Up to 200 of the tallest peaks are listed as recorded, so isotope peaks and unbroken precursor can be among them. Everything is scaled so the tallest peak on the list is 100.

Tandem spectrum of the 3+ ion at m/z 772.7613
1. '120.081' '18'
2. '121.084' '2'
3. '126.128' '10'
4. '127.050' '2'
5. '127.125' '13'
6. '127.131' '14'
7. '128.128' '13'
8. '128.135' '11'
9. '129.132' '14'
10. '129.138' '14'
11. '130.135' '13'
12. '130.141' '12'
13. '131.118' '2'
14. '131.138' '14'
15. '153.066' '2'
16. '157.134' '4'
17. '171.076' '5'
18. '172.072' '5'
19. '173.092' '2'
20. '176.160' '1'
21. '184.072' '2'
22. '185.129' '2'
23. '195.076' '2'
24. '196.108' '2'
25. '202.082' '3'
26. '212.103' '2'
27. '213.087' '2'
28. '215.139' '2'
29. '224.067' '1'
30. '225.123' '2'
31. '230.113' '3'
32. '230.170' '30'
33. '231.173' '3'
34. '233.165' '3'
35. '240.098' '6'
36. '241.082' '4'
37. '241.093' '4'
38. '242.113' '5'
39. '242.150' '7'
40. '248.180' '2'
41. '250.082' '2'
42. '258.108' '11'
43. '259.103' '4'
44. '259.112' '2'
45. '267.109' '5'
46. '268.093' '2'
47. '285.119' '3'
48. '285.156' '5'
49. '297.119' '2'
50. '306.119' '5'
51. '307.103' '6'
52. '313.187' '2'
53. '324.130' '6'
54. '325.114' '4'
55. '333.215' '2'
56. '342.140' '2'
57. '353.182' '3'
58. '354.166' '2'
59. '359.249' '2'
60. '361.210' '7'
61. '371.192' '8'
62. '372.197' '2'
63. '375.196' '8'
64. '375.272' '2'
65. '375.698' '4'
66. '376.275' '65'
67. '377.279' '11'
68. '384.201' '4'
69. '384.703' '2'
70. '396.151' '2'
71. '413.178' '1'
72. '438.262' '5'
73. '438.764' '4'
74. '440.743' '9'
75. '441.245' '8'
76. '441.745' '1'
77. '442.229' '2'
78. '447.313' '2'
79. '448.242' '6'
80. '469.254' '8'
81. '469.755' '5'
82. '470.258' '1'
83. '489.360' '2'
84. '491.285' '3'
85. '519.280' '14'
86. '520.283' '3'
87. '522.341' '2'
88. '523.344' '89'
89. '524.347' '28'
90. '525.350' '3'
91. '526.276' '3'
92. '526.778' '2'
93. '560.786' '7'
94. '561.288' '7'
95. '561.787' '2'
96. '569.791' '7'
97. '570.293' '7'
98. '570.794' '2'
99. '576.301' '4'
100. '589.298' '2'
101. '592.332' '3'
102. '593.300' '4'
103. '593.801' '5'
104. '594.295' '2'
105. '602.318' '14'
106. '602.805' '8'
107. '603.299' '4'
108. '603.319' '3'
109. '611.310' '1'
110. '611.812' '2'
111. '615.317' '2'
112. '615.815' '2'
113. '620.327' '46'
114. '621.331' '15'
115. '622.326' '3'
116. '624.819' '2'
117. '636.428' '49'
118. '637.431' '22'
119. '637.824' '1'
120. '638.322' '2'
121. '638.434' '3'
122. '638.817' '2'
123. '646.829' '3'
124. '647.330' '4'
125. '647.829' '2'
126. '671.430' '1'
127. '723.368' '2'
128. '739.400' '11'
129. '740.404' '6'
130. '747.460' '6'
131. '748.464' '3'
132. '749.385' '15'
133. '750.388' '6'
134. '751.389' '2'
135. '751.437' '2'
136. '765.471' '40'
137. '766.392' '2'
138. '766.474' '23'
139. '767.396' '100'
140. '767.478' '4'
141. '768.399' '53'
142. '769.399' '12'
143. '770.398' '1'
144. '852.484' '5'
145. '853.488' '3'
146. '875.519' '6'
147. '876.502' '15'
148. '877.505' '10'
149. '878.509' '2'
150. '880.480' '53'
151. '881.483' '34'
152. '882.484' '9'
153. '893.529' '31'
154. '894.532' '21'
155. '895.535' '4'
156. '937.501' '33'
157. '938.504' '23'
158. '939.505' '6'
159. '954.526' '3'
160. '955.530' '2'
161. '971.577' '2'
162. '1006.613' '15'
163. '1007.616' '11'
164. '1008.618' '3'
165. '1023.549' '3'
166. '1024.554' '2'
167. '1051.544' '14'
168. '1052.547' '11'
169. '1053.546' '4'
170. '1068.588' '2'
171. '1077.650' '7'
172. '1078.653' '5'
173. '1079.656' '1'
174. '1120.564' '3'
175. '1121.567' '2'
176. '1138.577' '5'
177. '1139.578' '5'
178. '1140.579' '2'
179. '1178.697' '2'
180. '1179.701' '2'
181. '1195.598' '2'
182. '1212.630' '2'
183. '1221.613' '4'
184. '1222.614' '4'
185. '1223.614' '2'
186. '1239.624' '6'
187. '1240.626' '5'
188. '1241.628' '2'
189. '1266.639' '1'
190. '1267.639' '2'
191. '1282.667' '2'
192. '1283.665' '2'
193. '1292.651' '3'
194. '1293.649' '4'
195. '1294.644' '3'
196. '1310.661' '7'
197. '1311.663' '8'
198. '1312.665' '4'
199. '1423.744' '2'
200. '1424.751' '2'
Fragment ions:
y1 +K(tmt) 376.275
y2 +F 523.344
y3 +L 636.428
y4 +E 765.471
y5 +Q 893.529
y6 +I 1006.613
y7 +A 1077.650
y8 +T 1178.697
b1 +(tmt)-M 361.210
b2 +S 448.242
b3 +A 519.280
b4 +T 620.327
b5 +F 767.396
b6 +I 880.480
b7 +G 937.501
b8 +N 1051.544
b9 +S 1138.577
b10 +T 1239.624
b11 +A 1310.661
b12 +I 1423.744
y1-NH3 359.249
y4-H2O 747.460
y5-H2O 875.519
y5-NH3 876.502
y5-H2O^2+ 438.262
b4-H2O 602.318
b5-H2O 749.385
b9-H2O 1120.564
b10-H2O 1221.613
b11-H2O 1292.651
a1 333.215
a3 491.285
a4 592.332
a5 739.400
a6 852.484
a8 1023.549
a11 1282.667
int AI-CO 157.134
int GN 172.072
int AT 173.092
int NS-H2O 184.072
int AI 185.129
int NS 202.082
int QE-CO 230.113
int QE-H2O 240.098
int GNS-H2O 241.093
int IQ 242.150
int QE 258.108
int GNS 259.103
int IGN 285.156
int AIQ 313.187
int IQE-H2O 353.182
int IQE 371.192
int AIQE 442.229
immonium F 120.081
tag ion 230.170
reporter ion 126.128
reporter ion 127.125
reporter ion 127.131
reporter ion 128.128
reporter ion 128.135
reporter ion 129.132
reporter ion 129.138
reporter ion 130.135
reporter ion 130.141
reporter ion 131.138
immonium F isotope 121.084
tag ion isotope 231.173
int QE isotope 259.112
int IQE isotope 372.197
y1 isotope 377.279
y5-H2O^2+ isotope 438.764
b3 isotope 520.283
y2 isotope 524.347
y2 2nd isotope 525.350
b4-H2O isotope 603.319
b4 isotope 621.331
y3 isotope 637.431
y3 2nd isotope 638.434
a5 isotope 740.404
y4-H2O isotope 748.464
b5-H2O isotope 750.388
b5-H2O 2nd isotope 751.389
y4 isotope 766.474
y4 2nd isotope 767.478
b5 isotope 768.399
b5 2nd isotope 769.399
b5 3rd isotope 770.398
a6 isotope 853.488
y5-NH3 isotope 877.505
y5-NH3 2nd isotope 878.509
b6 isotope 881.483
b6 2nd isotope 882.484
y5 isotope 894.532
y5 2nd isotope 895.535
b7 isotope 938.504
b7 2nd isotope 939.505
y6 isotope 1007.616
y6 2nd isotope 1008.618
a8 isotope 1024.554
b8 isotope 1052.547
b8 2nd isotope 1053.546
y7 isotope 1078.653
y7 2nd isotope 1079.656
b9-H2O isotope 1121.567
b9 isotope 1139.578
b9 2nd isotope 1140.579
y8 isotope 1179.701
b10-H2O isotope 1222.614
b10-H2O 2nd isotope 1223.614
b10 isotope 1240.626
b10 2nd isotope 1241.628
a11 isotope 1283.665
b11-H2O isotope 1293.649
b11-H2O 2nd isotope 1294.644
b11 isotope 1311.663
b11 2nd isotope 1312.665
b12 isotope 1424.751
Proposed peptide: (tmt)-MSATFIGNSTAIQELFK(tmt)
Certainty: weak, 55%
Could also be: (tmt)-MSATFIGNSTAIQEIFK(tmt) [weak, 40%]
The sequence fits with Ile and with Leu.

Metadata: The sample was obtained from Drosophila melanogaster. Cleaved with trypsin. Instrument = Orbitrap Fusion; fragmentation = HCD.